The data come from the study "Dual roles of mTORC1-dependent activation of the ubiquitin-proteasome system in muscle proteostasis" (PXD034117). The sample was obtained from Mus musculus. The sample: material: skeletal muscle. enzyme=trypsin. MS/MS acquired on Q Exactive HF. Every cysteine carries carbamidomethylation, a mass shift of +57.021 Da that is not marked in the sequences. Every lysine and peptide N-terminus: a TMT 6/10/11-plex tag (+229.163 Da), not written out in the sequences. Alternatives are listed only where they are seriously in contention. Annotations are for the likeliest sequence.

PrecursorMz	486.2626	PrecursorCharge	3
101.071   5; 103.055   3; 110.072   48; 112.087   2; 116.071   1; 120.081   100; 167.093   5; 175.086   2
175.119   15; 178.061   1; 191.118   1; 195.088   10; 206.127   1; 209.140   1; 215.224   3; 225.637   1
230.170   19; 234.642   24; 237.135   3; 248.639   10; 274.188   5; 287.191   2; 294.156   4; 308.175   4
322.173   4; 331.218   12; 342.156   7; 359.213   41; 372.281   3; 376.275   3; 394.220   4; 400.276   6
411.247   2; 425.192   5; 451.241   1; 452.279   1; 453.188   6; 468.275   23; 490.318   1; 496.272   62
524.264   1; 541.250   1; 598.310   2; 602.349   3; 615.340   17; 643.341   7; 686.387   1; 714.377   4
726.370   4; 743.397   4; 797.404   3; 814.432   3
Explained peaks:
y1 175.119
y2 274.188
y3 411.247
y3^2+ 206.127
y5 615.340
y5^2+ 308.175
y6 743.397
y7 814.432
b1 359.213
b2 496.272
b2^2+ 248.639
b3 643.341
b3^2+ 322.173
b4 714.377
y3-NH3 394.220
y4-NH3 451.241
y5-NH3 598.310
y6-NH3 726.370
y7-NH3 797.404
a1 331.218
a4 686.387
int. GH-CO 167.093
int. GH 195.088
int. HV-CO 209.140
int. HV 237.135
int. GHV 294.156
int. FGH 342.156
imm Q 101.071
imm H 110.072
imm R-NH3 112.087
imm F 120.081
tag ion 230.170
Call: EHFAQFGHVR
Certainty: 0.99
Close rivals: none close
Mods: only the fixed ones; Explained intensity: 81%; Cleavages seen: 8 of 9; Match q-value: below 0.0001; Source protein: SRA stem-loop-interacting RNA-binding protein, mitochondrial (Slirp, Q9D8T7); Location: 37-46; Observed mass: 1455.766 Da